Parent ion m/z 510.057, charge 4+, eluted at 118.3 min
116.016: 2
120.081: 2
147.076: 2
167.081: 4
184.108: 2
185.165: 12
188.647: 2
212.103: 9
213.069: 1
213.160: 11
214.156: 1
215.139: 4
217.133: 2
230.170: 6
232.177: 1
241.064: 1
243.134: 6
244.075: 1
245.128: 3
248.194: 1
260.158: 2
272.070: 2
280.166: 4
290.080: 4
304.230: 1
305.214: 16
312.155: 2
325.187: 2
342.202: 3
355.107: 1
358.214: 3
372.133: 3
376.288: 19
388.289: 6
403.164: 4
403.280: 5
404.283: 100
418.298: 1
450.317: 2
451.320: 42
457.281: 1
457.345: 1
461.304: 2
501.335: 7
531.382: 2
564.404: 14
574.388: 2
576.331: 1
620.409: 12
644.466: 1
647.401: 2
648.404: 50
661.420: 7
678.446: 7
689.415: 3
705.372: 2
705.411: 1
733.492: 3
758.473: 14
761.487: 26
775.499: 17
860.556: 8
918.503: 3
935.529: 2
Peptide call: (+304.21)-VPFLVLEC(+57.02)PNLK(+304.21), 99%
Modifications: a TMTpro tag on the N-terminus, carbamidomethylation on C8 and a TMTpro tag on K12 | Chemical formula: C83[13C]14H159N17[15N]4O23S | Calculated monoisotopic mass: 2036.1990 Da | Backbone bonds with an ion: 10 of 11 | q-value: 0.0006 | Observed mass: 2036.199 Da | Residues whose order the peaks leave open: L6-E7
Peak assignments:
ion	m/z
b1	404.283
b3	648.404
y1	451.320
b4	761.487
a1	376.288
y4	775.499
whole tag	305.214
y2	564.404
y4-NH3	758.473
a3	620.409
LV-CO internal	185.165
LV internal	213.160
PN internal	212.103
b5	860.556
y3-NH3	661.420
b2	501.335
y3	678.446
LE internal	243.134
EC(+57.02) internal	290.080
LE-CO internal	215.139
LEC(+57.02) internal	403.164
a4	733.492
C(+57.02)PN internal	372.133
y5-NH3	918.503
VLE internal	342.202
PFL internal	358.214
PF internal	245.128
PNL internal	325.187
PN-CO internal	184.108
y5	935.529
immonium F	120.081
PF-CO internal	217.133
EC(+57.02)-H2O internal	272.070
PFLV internal	457.281

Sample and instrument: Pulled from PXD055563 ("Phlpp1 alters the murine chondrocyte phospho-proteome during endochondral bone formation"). The biological source of the sample is Mus musculus. Sample conditions: material: chondrocytes; extract: total protein (unenriched); fraction: 10. Digestion: trypsin. The spectra were recorded on Orbitrap Fusion Lumos.